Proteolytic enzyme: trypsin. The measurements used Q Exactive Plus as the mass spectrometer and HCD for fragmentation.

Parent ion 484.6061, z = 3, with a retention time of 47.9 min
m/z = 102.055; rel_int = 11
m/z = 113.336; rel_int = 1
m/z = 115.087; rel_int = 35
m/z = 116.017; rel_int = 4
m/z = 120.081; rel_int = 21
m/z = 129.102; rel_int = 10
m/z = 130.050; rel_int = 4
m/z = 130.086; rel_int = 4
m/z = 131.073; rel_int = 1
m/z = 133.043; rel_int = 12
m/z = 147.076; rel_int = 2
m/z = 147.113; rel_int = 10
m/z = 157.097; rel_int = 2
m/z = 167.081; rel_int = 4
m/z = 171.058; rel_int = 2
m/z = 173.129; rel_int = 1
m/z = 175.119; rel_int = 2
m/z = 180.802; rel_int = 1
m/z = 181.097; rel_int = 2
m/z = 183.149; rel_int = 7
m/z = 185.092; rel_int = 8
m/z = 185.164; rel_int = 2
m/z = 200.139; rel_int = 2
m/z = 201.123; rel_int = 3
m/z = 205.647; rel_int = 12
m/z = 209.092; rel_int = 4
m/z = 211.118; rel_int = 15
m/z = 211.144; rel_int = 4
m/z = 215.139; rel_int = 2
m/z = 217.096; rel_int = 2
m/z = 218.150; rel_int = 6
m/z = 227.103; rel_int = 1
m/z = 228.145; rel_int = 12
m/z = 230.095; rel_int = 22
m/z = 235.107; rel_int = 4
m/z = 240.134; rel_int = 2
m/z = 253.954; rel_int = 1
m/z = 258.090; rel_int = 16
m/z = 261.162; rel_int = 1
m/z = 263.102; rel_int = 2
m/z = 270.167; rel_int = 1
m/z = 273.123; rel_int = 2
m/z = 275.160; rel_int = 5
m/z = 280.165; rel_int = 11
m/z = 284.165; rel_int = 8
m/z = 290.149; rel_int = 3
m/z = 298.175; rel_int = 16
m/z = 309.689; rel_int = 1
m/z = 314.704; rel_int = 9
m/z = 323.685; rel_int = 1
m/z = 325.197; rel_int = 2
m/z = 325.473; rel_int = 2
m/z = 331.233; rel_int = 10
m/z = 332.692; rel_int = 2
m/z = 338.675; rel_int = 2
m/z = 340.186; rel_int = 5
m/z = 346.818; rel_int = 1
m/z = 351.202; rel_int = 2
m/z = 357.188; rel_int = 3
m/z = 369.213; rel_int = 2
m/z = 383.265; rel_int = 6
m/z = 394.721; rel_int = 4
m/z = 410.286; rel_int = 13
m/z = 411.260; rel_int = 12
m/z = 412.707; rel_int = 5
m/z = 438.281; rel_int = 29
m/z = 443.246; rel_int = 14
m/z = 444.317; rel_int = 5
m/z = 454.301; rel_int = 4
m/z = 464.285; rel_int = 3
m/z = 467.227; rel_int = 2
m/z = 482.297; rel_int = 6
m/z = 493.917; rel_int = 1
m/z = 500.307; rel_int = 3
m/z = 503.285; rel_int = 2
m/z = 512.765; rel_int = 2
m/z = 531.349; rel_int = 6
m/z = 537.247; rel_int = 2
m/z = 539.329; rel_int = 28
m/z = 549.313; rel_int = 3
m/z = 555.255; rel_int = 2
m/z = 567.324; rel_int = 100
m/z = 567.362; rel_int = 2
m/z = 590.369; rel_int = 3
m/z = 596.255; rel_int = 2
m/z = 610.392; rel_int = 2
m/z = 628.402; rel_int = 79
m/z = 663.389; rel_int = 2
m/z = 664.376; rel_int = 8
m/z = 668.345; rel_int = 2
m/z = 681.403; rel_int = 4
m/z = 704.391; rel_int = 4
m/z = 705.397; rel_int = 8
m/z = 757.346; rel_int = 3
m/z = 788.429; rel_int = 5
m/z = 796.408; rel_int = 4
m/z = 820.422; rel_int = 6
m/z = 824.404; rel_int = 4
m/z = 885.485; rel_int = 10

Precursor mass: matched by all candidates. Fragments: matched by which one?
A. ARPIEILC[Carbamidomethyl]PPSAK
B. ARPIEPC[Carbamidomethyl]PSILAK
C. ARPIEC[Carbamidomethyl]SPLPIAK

B, which is ARPIEPC[Carbamidomethyl]PSILAK.

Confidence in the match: 99%
Assignments:
m/z 102.055: imm E
m/z 129.102: y1-18
m/z 130.086: y1-17
m/z 133.043: imm C(cam)
m/z 147.113: y1
m/z 157.097: internal PS-28
m/z 167.081: internal PS-18
m/z 183.149: internal PI-28
m/z 185.092: internal PS
m/z 200.139: y2-18
m/z 201.123: y2-17
m/z 209.092: internal EP-18
m/z 211.118: b2-17
m/z 211.144: internal PI
m/z 218.150: y2
m/z 227.103: internal EP
m/z 228.145: b2
m/z 230.095: internal PC[Carbamidomethyl]-28
m/z 258.090: internal PC[Carbamidomethyl]
m/z 275.160: b5-18^2+
m/z 280.165: internal PSI-18
m/z 284.165: b5^2+
m/z 298.175: internal PSI
m/z 314.704: y6^2+
m/z 323.685: b6-18^2+
m/z 325.197: b3
m/z 331.233: y3
m/z 332.692: b6^2+
m/z 340.186: internal PIE
m/z 394.721: y7^2+
m/z 410.286: a4
m/z 411.260: internal PSIL
m/z 412.707: b7^2+
m/z 438.281: b4
m/z 443.246: y8^2+
m/z 444.317: y4
m/z 482.297: internal PSILA
m/z 531.349: y5
m/z 539.329: a5
m/z 549.313: b5-18
m/z 555.255: internal PC[Carbamidomethyl]PSI
m/z 567.324: b5
m/z 610.392: y6-18
m/z 628.402: y6
m/z 664.376: b6
m/z 668.345: internal PC[Carbamidomethyl]PSIL
m/z 788.429: y7
m/z 796.408: a7
m/z 824.404: b7
m/z 885.485: y8